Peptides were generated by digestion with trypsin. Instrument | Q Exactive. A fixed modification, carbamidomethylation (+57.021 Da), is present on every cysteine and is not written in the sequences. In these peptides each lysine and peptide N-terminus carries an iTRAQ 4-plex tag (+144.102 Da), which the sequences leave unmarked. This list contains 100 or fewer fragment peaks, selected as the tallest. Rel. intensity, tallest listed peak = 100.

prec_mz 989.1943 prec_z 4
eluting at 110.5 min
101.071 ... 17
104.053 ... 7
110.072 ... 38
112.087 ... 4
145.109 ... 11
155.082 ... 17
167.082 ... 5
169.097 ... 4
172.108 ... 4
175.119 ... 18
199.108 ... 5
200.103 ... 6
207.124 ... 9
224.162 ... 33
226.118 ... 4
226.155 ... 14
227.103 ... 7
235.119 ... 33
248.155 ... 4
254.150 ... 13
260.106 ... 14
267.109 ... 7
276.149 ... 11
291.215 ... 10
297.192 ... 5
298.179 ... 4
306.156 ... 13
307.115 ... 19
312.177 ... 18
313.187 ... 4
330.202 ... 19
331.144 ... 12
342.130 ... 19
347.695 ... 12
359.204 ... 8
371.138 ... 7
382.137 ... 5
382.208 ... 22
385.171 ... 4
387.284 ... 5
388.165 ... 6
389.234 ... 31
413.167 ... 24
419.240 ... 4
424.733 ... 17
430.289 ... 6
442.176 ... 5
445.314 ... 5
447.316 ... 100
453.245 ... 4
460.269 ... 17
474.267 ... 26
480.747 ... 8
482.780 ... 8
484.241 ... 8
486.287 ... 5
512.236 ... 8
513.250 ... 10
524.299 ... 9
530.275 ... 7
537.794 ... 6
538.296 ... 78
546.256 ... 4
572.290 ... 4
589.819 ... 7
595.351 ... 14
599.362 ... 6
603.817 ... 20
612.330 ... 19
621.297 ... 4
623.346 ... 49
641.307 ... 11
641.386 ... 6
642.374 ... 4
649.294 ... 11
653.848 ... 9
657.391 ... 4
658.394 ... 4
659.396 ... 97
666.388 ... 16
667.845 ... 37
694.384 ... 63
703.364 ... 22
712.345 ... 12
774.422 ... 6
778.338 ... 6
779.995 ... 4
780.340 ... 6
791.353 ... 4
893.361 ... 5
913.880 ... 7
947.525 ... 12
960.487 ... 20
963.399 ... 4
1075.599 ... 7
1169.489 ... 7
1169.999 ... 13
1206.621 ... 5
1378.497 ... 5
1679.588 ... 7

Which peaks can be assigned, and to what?
101.071 is immonium Q, 104.053 is immonium M, 110.072 is immonium H, 112.087 is immonium R-NH3, 145.109 is intact tag, 155.082 is int(PG), 169.097 is int(AP), 172.108 is int(QA-CO), 175.119 is y_1, 199.108 is int(PE-CO), 200.103 is int(QA), 207.124 is int(PH-CO), 224.162 is y_2^2, 226.118 is int(APG), 227.103 is int(PE), 235.119 is int(PH), 248.155 is a_1, 254.150 is int(PGV), 260.106 is int(QM), 267.109 is int(HE), 276.149 is b_1, 306.156 is int(PHA), 312.177 is b_4^2, 313.187 is int(QAI), 330.202 is y_4^2, 331.144 is int(MQA), 342.130 is int(PED), 347.695 is b_5^2, 382.137 is int(HED), 382.208 is int(PGVQ), 388.165 is int(QMQ), 389.234 is b_2, 413.167 is int(PEDA), 419.240 is int(LPHA), 424.733 is b_7^2, 430.289 is y_2-NH3, 447.316 is y_2, 474.267 is b_8^2, 480.747 is y_7^2, 486.287 is b_3, 512.236 is int(PEDAV), 513.250 is int(PGVQM), 538.296 is b_9^2, 595.351 is a_4, 603.817 is b_10^2, 623.346 is b_4, 641.307 is int(PGVQMQ), 641.386 is y_4-H2O, 642.374 is y_4-NH3, 649.294 is int(PEDAVH), 659.396 is y_4, 666.388 is a_5, 667.845 is b_11^2, 694.384 is b_5, 703.364 is b_12^2, 774.422 is y_5, 913.880 is y_15-H3PO4^2, 947.525 is b_8, 960.487 is y_7, 1169.489 is y_20-H3PO4^2, 1169.999 is y_20-H3PO4^2 iso1, 1206.621 is b_10

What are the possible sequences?
MLPHAPGVQMQAIPEDAVHEDS[+79.9663]GDEDGEDPDKR (0.99)

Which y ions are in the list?
y1, y2, y4, y5 and y7.